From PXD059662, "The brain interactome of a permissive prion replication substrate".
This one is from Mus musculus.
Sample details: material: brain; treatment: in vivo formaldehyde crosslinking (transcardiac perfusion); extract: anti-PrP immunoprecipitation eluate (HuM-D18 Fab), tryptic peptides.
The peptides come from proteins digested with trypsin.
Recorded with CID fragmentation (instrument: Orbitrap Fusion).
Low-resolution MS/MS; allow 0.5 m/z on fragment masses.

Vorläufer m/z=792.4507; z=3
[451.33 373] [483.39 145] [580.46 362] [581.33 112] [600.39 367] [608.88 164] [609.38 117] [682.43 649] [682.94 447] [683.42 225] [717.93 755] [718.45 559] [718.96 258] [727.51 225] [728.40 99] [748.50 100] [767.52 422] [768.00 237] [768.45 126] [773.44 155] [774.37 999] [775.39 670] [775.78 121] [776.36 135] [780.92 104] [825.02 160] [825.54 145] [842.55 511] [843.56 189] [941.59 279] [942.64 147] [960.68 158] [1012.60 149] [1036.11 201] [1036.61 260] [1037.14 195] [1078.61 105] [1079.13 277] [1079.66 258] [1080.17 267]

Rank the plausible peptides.
[iTRAQ8plex]-ALLQMVQQFAVDFEK[iTRAQ8plex] [0.99]

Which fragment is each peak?
ion	m/z
b10++	717.93
b9++	682.43
y4	842.55
b11++	767.52
y1	451.33
y2	580.46
y5	941.59
y3	727.51
b8++	608.88
b12++	825.02
b6	960.68
y6	1012.60
y2 isotope	581.33
y3 isotope	728.40